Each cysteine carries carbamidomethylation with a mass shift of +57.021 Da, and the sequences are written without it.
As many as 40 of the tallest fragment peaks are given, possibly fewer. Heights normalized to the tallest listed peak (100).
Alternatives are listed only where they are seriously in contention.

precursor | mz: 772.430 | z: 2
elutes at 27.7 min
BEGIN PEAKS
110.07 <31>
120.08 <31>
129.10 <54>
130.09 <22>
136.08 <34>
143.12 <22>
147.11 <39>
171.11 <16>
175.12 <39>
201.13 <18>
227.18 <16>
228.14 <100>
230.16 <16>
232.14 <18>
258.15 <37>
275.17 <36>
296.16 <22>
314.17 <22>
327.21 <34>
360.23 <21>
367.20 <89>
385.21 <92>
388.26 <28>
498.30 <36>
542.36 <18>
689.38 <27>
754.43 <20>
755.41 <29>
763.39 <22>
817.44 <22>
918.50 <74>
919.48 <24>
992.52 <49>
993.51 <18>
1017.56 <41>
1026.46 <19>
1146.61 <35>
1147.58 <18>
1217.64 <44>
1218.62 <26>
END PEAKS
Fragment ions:
y1 +K 147.11
y2 +Q 275.17
y6 689.38
y7 +Q 817.44
y8 +T 918.50
y9 +V 1017.56
y10 +E 1146.61
y11 +A 1217.64
b2 +LN 228.14
b3 +V 327.21
y1-18 129.10
y1-17 130.09
y2-17 258.15
ID: LNVAEVTQSE(+14.02)IAQK
Estimated probability: 60%

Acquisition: Taxonomy: Homo sapiens. Pediatric focal segmental glomerulosclerosis patients were compared by steroid response to find proteins and pathways linked to steroid resistance. Formalin-fixed paraffin-embedded renal biopsies from steroid-sensitive and steroid-resistant patients were profiled by label-free LC-MS/MS proteomics. Recorded for this sample: material: kidney biopsy, formalin-fixed paraffin-embedded; clinical group: focal segmental glomerulosclerosis (children). The proteins underwent trypsin digestion. Measured on Q Exactive HF (HCD).